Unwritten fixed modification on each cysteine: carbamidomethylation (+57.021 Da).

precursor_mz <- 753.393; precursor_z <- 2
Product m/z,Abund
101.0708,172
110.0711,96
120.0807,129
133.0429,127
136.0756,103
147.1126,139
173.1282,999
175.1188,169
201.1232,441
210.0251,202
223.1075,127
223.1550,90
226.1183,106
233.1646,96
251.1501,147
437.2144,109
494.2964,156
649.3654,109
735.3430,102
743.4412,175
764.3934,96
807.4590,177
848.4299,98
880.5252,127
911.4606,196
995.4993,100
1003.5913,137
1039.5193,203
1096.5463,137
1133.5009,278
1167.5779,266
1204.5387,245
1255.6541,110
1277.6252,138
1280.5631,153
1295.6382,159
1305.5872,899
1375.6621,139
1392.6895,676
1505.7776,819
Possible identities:
  LPQQQFDLVFDR | 99%
Modified residues: none
Theoretical neutral mass: 1504.7674 Da
Matched intensity: 38%
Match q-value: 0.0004
Precursor neutral mass: 1504.771 Da
Peak labels: 175.12 -> y1 | 437.21 -> y3 | 649.37 -> y5 | 764.39 -> y6 | 911.46 -> y7 | 1039.52 -> y8 | 1167.58 -> y9 | 1295.64 -> y10 | 1392.69 -> y11 | 1277.63 -> y10-H2O | 1375.66 -> y11-NH3 | 1505.78 -> prec | 101.07 -> Q immonium | 120.08 -> F immonium

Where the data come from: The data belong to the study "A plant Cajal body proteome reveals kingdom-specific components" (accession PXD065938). The sample was prepared from Nicotiana benthamiana. Recorded for this sample: material: leaf nuclear fractions and isolated Cajal bodies; extract: fluorescence-activated sorted nuclei and particles, crosslink reversed; method: label-free, Orbitrap Exploris 480, top20 HCD; pooled peak list. Cleaved with trypsin. Processing: isotope clusters collapsed and converted to charge 1; other peaks left as measured.